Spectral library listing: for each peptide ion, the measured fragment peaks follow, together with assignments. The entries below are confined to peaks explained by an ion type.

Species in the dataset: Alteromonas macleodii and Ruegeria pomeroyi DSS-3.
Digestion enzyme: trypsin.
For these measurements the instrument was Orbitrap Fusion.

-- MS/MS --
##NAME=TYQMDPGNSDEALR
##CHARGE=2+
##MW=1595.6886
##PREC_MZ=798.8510
175.1189 : 74 (y1)
232.1111 : 24 (internal QM-CO)
237.1231 : 383 (a2)
260.1061 : 37 (internal QM)
265.1180 : 126 (b2)
269.1245 : 19 (internal PGN)
288.2029 : 17 (y2)
292.1288 : 61 (internal YQ)
356.1562 : 11 (internal PGNS)
359.2394 : 44 (y3)
375.1316 : 99 (internal QMD)
393.1765 : 125 (b3)
471.1791 : 11 (internal PGNSD)
479.7325 : 67 (y9 2+)
488.2827 : 100 (y4)
524.2157 : 12 (b4)
538.1940 : 12 (internal YQMD)
603.3091 : 24 (y5)
639.2457 : 15 (b5)
657.7906 : 51 (y12-H2O 2+)
690.3413 : 49 (y6)
804.3836 : 30 (y7)
861.4045 : 61 (y8)
940.4461 : 23 (y9-H2O)
941.4327 : 48 (y9-NH3)
958.4577 : 999 (y9)
1055.4713 : 12 (y10-H2O)
1056.4584 : 14 (y10-NH3)
1073.4841 : 125 (y10)
1204.5251 : 115 (y11)
1315.5624 : 32 (y12-NH3)
1332.5824 : 37 (y12)
Estimated confidence: high

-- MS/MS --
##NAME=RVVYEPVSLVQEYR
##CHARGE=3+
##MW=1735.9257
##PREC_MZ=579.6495
158.0924 : 46 (y1-NH3)
169.1335 : 152 (internal PV-CO)
171.1492 : 137 (internal VV-CO)
173.1285 : 117 (internal SL-CO)
175.1190 : 190 (y1)
185.1649 : 35 (internal LV-CO)
197.1283 : 67 (internal PV)
199.1440 : 58 (internal VV)
201.1234 : 87 (internal SL)
213.1598 : 18 (internal LV)
227.1020 : 21 (internal EP)
228.1341 : 52 (internal VQ)
240.0975 : 23 (internal QE-H2O)
258.1082 : 69 (internal QE)
265.1183 : 50 (internal YE-CO)
266.1497 : 108 (internal PVS-H2O)
284.1606 : 62 (internal PVS)
289.1407 : 20 (y4-H2O 2+)
293.1129 : 55 (internal YE)
300.1916 : 18 (internal VSL)
321.1552 : 47 (y2-NH3)
324.1779 : 41 (b5 2+)
327.2501 : 24 (a3)
338.1818 : 219 (y2)
347.6796 : 19 (y5 2+)
355.2443 : 97 (b3)
357.1783 : 25 (internal VQE)
372.7054 : 36 (b6 2+)
456.7514 : 21 (b8-H2O 2+)
467.2245 : 93 (y3)
490.3145 : 57 (a4)
518.3090 : 200 (b4)
577.2686 : 30 (y4-H2O)
595.2833 : 362 (y4)
619.3561 : 158 (a5)
630.3246 : 30 (b5-NH3)
647.3506 : 999 (b5)
694.3516 : 346 (y5)
744.3981 : 38 (b6)
807.4342 : 106 (y6)
815.4769 : 104 (a7)
843.4744 : 88 (b7)
876.4622 : 24 (y7-H2O)
894.4677 : 517 (y7)
902.5105 : 30 (a8)
912.4935 : 175 (b8-H2O)
930.5042 : 102 (b8)
993.5333 : 44 (y8)
1015.5933 : 52 (a9)
1043.5879 : 56 (b9)
1090.5907 : 40 (y9)
Estimated confidence: high

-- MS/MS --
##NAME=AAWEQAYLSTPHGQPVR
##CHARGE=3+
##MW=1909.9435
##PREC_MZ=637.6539
159.0916 : 999 (imm. W)
175.1188 : 198 (y1)
283.1399 : 81 (internal GQP)
329.1572 : 95 (b3)
347.1930 : 144 (y6 2+)
363.1651 : 90 (internal QAY)
371.2390 : 174 (y3)
395.7193 : 186 (y7 2+)
489.7608 : 84 (y9 2+)
546.3059 : 85 (y10 2+)
556.3203 : 221 (y5)
627.8325 : 91 (y11 2+)
629.3064 : 72 (a6)
657.3021 : 88 (b6)
663.3545 : 73 (y12 2+)
693.3798 : 101 (y6)
718.3729 : 64 (y13-H2O 2+)
718.8717 : 83 (y13-NH3 2+)
719.3678 : 116 (y13-NH3 2+ 13C)
790.4310 : 665 (y7)
876.4197 : 135 (y15-NH3 2+)
891.4883 : 155 (y8)
978.5115 : 421 (y9)
1091.5938 : 198 (y10)
1254.6553 : 99 (y11)
1325.6987 : 68 (y12)
Estimated confidence: high

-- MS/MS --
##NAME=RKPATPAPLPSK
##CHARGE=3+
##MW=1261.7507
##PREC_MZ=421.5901
157.0969 : 32 (y3-H2O 2+)
169.0971 : 192 (internal PA)
183.1491 : 107 (internal PL-CO)
185.0919 : 52 (internal PS)
199.1078 : 28 (internal TP)
211.1441 : 89 (internal PL)
216.1342 : 46 (y2-H2O)
234.1445 : 152 (y2)
266.1497 : 71 (internal PAP)
268.1772 : 46 (b2-NH3)
268.6686 : 283 (b5-H2O 2+)
271.1706 : 83 (y5 2+)
277.6739 : 30 (b5 2+)
285.2034 : 57 (b2)
313.1862 : 122 (y3-H2O)
317.1953 : 93 (b6-H2O 2+)
326.2014 : 47 (b6 2+)
331.1973 : 999 (y3)
352.7134 : 108 (b7-H2O 2+)
355.2156 : 93 (y7 2+)
361.7189 : 52 (b7 2+)
379.2337 : 72 (internal PAPL)
401.2401 : 34 (b8-H2O 2+)
410.2459 : 51 (b8 2+)
415.5880 : 32 (precursor-H2O 3+)
425.2989 : 77 (a4)
444.2820 : 79 (y4)
453.2931 : 115 (b4)
457.7835 : 30 (b9-H2O 2+)
466.7866 : 21 (b9 2+)
515.3091 : 22 (b10 2+)
523.3248 : 22 (y5-H2O)
526.3463 : 97 (a5)
536.3303 : 231 (b5-H2O)
541.3344 : 471 (y5)
554.3411 : 122 (b5)
612.3712 : 122 (y6)
694.4367 : 48 (a7)
709.4239 : 219 (y7)
722.4311 : 60 (b7)
Estimated confidence: high

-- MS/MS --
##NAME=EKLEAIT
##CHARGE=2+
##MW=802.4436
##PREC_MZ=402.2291
215.1391 : 352 (y2-H2O)
233.1492 : 130 (y2)
240.1341 : 999 (b2-H2O)
258.1445 : 677 (b2)
286.1758 : 186 (y3-H2O)
296.1607 : 75 (internal LEA-H2O)
314.1707 : 943 (internal LEA)
353.2181 : 808 (b3-H2O)
371.2309 : 550 (b3)
415.2233 : 103 (y4-H2O)
427.2569 : 89 (internal LEAI)
482.2611 : 339 (b4-H2O)
500.2715 : 136 (b4)
543.3129 : 105 (a5)
553.2980 : 838 (b5-H2O)
571.3087 : 486 (b5)
656.3984 : 92 (y6-H2O)
666.3813 : 139 (b6-H2O)
684.3918 : 91 (b6)
Estimated confidence: high